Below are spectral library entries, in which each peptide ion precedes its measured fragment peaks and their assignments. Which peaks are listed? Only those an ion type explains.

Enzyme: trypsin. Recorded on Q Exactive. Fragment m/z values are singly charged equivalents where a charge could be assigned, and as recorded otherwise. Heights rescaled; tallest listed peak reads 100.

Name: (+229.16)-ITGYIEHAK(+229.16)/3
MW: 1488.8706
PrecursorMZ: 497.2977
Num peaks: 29
136.076 36 imm(Y)
181.108 4 int. HA-CO
209.103 7 int. HA
230.170 71 tag ion
239.114 1 int. EH-CO
249.098 9 int. EH-H2O
267.109 6 int. EH
315.259 12 a1
322.140 3 int. TGY
343.254 23 b1
376.276 71 y1
426.291 1 b2-H2O
429.302 2 y2-H2O
444.302 12 b2
447.313 100 y2
473.328 18 a3
483.312 4 b3-H2O
501.323 69 b3
584.372 48 y3
636.392 54 a4
664.387 88 b4
695.404 12 y4-H2O
713.414 10 y4
749.477 8 a5
777.471 24 b5
826.497 2 y5
878.518 5 a6
906.514 21 b6
1043.572 2 b7
Posterior probability: 0.99